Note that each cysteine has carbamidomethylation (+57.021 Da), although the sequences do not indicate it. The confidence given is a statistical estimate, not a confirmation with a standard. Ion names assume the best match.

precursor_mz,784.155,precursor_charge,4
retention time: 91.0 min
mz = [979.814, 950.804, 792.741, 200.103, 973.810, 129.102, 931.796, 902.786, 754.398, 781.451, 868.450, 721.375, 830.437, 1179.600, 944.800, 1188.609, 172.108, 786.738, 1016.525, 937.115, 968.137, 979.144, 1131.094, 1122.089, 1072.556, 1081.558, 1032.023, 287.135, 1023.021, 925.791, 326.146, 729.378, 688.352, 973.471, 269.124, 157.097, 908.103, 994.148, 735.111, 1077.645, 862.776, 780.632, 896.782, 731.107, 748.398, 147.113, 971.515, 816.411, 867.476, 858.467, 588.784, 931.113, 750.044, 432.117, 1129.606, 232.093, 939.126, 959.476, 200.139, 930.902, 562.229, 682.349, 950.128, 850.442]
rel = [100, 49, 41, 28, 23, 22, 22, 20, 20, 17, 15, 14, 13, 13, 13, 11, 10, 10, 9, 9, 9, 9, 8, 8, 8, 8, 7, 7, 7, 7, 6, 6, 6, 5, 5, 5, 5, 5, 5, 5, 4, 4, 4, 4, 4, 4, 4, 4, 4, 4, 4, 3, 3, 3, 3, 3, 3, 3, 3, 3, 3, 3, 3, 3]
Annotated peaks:
- y(1)-H2O, 129.102
- y(9), 1016.525
- y(6), 729.378
- y(1), 147.113
- y(7), 816.411
- b(10)-H2O²⁺, 588.784
- y(10), 1129.606
- b(7), 850.442
Interpretation: QLTHELQQESLELQQQAIISSPQLEDK
Reliability: 60%
Observed mass: 3132.591 Da

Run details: The sample material stems from Trichoplusia ni. Sample conditions: strain: High Five cells; material: purified recombinant human UBR4/KCMF1/CALM1 complex with copurified insect proteins; extract: HisTrap affinity and size-exclusion purification. Protease used: trypsin. Spectra were acquired by HCD fragmentation; the instrument was Orbitrap Exploris 480.